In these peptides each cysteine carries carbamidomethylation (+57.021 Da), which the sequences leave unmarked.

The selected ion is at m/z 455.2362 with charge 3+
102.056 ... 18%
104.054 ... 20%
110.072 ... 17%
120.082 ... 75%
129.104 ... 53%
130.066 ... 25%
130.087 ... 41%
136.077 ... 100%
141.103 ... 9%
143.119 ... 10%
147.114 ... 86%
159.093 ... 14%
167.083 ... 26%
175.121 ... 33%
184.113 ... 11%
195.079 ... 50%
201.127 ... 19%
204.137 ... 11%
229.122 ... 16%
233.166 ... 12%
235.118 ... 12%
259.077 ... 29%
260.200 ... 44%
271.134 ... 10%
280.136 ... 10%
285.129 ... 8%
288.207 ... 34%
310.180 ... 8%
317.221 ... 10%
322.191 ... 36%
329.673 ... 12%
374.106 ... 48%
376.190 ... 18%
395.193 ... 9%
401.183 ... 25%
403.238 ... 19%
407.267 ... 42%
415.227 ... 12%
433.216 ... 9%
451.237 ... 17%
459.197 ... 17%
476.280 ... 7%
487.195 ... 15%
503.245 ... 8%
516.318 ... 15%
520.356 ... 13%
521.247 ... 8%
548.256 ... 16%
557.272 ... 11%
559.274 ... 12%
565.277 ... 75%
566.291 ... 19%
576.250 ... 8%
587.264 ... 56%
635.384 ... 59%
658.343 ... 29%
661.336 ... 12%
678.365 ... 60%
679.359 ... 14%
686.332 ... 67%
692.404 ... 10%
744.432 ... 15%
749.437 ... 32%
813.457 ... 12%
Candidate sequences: {"ERDWVLNEFR": "99%"}
Modifications: none
Theoretical neutral mass: 1362.6680 Da
Mass error: +13.7 ppm
Matched intensity: 31%
Backbone bonds with an ion: 7 of 9
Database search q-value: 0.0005
Taxon: Homo sapiens
Specificity: one end was not made by the enzyme
Assignments:
* 102.056 = a1+
* 120.082 = imm F
* 159.093 = imm W
* 175.121 = y1+
* 285.129 = b4-H2O++
* 322.191 = y2+
* 401.183 = b3+
* 451.237 = y3+
* 548.256 = y4-NH3+
* 565.277 = y4+
* 587.264 = b4+
* 661.336 = y5-NH3+
* 678.365 = y5+
* 686.332 = b5+

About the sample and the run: Sample: Homo sapiens. Conditions of this sample: strain: HK-2; material: cells. Digestion of the proteins employed trypsin. Spectra were acquired by HCD fragmentation; the instrument was Q Exactive.